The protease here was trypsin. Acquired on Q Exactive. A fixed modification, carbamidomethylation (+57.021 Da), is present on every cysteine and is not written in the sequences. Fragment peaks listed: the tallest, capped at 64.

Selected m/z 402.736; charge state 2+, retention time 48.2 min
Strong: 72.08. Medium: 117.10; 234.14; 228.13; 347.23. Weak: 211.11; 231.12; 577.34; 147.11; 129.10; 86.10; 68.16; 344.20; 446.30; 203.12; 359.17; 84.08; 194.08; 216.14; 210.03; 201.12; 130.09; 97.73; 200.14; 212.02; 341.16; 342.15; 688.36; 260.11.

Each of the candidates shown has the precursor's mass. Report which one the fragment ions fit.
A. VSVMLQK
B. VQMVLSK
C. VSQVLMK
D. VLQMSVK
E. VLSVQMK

B (VQMVLSK). Ion types: b and y; matched: 1 for A, 7 for B, 1 for C, 1 for D and 1 for E.

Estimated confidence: high, 99%
Assignments: 72.08 = Imm-V; 84.08 = Imm-K-17; 86.10 = Imm-L/I; 129.10 = y1-18; 130.09 = y1-17; 147.11 = y1; 200.14 = a2; 201.12 = LS internal; 203.12 = MV-28 internal; 211.11 = b2-17; 216.14 = y2-18; 228.13 = b2; 231.12 = MV internal; 234.14 = y2; 260.11 = QM internal; 341.16 = b3-18; 342.15 = b3-17; 344.20 = y6-18(2+); 347.23 = y3; 359.17 = b3; 446.30 = y4; 577.34 = y5; 688.36 = y6-17